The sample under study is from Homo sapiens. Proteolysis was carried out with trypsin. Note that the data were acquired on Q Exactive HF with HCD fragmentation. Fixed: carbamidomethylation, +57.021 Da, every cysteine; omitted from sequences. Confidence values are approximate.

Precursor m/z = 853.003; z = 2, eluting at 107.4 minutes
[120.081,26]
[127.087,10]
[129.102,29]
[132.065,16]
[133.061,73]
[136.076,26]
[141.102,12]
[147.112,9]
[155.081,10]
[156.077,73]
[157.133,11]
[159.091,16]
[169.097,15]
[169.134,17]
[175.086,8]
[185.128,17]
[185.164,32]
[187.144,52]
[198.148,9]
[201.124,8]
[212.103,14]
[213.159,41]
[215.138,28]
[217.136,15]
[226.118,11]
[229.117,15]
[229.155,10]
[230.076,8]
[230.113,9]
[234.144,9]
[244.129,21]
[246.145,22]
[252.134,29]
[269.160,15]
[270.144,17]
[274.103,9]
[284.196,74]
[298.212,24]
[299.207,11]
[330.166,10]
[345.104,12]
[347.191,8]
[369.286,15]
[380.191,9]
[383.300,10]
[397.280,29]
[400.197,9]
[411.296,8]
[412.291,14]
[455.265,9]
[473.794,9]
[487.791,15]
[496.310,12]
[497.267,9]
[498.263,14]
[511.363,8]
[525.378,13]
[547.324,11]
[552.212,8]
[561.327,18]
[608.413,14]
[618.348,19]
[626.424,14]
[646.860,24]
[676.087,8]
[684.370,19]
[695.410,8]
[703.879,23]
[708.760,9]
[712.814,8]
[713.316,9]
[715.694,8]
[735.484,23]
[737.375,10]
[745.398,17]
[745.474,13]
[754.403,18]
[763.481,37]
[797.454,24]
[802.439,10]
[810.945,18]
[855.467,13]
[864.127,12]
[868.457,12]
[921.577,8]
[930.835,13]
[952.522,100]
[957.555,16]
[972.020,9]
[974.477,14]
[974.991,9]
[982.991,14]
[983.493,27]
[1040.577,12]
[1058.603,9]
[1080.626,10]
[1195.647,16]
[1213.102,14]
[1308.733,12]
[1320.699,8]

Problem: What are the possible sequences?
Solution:
1. VLALLDKPPFLTQLH | 99%

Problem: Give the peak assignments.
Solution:
156.077,y1
269.160,y2
498.263,y4
855.467,y7
952.522,y8
1080.626,y9
1195.647,y10
1308.733,y11
213.159,b2
284.196,b3
397.280,b4
380.191,y3-NH3
185.164,a2
369.286,a4
298.212,internal-LAL
411.296,internal-LALL
455.265,internal-PPFL
684.370,internal-PPFLTQ
120.081,Imm-F

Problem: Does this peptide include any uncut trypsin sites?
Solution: None were missed.

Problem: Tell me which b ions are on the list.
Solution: b2, b3 and b4.